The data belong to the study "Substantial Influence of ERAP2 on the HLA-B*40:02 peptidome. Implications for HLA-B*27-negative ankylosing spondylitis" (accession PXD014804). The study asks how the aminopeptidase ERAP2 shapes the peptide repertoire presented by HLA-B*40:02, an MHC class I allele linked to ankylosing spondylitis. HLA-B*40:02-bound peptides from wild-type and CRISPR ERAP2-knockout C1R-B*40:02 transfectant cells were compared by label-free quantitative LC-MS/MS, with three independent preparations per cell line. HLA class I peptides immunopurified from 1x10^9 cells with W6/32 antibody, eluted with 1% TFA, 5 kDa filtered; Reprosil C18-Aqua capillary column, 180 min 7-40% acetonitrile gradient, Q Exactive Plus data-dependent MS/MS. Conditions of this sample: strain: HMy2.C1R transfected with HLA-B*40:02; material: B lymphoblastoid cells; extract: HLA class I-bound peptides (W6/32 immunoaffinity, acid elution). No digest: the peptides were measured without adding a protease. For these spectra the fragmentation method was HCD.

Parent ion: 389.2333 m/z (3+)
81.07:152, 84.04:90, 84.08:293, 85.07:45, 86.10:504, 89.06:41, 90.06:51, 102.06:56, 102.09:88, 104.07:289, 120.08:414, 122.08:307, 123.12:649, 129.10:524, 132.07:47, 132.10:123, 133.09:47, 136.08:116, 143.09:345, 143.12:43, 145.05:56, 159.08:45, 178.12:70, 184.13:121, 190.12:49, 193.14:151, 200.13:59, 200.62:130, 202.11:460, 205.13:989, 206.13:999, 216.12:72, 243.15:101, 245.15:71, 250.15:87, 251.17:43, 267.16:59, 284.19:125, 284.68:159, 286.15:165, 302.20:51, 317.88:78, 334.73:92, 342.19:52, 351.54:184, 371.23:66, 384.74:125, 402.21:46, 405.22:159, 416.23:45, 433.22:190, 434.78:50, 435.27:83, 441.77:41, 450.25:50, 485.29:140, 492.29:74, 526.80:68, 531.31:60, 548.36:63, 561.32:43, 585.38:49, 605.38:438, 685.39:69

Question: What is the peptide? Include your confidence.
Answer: REFKGLRFI, 99%

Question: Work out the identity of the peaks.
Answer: y1 at 132.10 | y3 at 435.27 | y4 at 548.36 | y5 at 605.38 | b2 at 286.15 | b3 at 433.22 | b4 at 561.32 | a3 at 405.22 | imm E-H2O at 84.04 | imm K-NH3 at 84.08 | imm L/I at 86.10 | imm E at 102.06 | imm F at 120.08

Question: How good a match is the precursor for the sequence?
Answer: A theoretical m/z of 389.2329 puts the error at +1.1 ppm.